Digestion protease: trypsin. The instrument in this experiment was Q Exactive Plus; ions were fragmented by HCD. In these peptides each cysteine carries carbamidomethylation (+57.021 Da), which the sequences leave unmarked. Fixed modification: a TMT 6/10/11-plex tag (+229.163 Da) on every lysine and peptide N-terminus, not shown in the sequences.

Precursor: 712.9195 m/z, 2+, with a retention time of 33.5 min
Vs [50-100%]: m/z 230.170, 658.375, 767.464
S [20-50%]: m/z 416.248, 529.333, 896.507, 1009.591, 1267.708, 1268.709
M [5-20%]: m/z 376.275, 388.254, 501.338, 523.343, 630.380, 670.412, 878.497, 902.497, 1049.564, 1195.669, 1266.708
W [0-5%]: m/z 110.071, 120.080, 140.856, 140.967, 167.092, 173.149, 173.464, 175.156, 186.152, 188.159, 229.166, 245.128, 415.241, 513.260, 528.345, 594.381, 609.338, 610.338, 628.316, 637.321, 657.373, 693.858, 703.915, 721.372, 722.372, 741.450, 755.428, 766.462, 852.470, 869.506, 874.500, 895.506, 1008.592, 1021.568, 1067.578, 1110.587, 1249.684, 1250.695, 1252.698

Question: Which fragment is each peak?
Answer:
ion	m/z
imm(F)	120.080
whole tag	230.170
internal-PF	245.128
y1+	376.275
a1+	388.254
b1+	416.248
a2+	501.338
y2+	523.343
b2+	529.333
a3+	630.380
b3+	658.375
y3+	670.412
precursor-H2O++	703.915
b4+	755.428
y4+	767.464
a5+	874.500
y5-H2O+	878.497
y5+	896.507
b5+	902.497
y6+	1009.591
a6+	1021.568
b6+	1049.564

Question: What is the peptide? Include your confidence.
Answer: WIEPFFK
How sure: confident, 99%
Other contenders: n/a

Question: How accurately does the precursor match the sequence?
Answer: Calculation gives m/z 712.9208, hence an error of -1.8 ppm.